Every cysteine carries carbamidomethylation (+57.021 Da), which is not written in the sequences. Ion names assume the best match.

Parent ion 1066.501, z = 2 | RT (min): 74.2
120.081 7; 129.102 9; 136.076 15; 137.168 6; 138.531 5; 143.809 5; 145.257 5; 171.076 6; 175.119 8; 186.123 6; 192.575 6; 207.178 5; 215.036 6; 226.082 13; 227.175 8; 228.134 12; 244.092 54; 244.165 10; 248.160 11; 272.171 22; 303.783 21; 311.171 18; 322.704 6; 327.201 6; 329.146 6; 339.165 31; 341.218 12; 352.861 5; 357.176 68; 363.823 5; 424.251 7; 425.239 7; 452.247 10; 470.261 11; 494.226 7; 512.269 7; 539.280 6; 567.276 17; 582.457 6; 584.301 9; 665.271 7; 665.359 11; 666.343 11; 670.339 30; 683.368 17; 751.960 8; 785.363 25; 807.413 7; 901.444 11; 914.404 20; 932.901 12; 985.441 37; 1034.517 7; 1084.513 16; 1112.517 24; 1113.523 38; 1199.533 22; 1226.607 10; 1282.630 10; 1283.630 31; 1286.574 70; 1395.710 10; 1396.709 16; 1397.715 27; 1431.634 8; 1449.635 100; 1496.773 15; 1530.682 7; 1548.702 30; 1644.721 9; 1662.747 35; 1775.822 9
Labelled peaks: y2 +TK 248.160, y4 +YT 512.269, y6 +GT 670.339, y7 +D 785.363, y8 +E 914.404, y9 +A 985.441, y10 +V 1084.513, y11 +D 1199.533, y12 +S 1286.574, y13 +Y 1449.635, y14 +V 1548.702, y15 +N 1662.747, y16 +L 1775.822, b2 +EN 244.092, b3 +L 357.176, b4 +L 470.261, b5 +N 584.301, b6 +V 683.368, y1-H2O 129.102, y13-H2O 1431.634, y14-H2O 1530.682, y15-H2O 1644.721, b2-H2O 226.082, b3-H2O 339.165, b4-H2O 452.247, b5-NH3 567.276, b6-H2O 665.359, b6-NH3 666.343, int(LL) 227.175, int(NL) 228.134, int(LNV) 327.201, int(NLL) 341.218, Y immonium 136.076
Possible identities: {"ENLLNVYSDVAEDGTYTTK": "99%"}
Elemental formula: C92H142N22O36; Share of listed intensity explained: 64%; From protein: Acyl-coenzyme A oxidase (LOC116288718, A0A6P8HFP9); Position in protein: 311-329; Residues whose order the peaks leave open: E1-N2, G14-T15, Y16-T17, T18-K19

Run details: The analysed material came from Actinia fragacea. Proteins were subjected to digestion with trypsin. What were the spectra measured on? Q Exactive HF.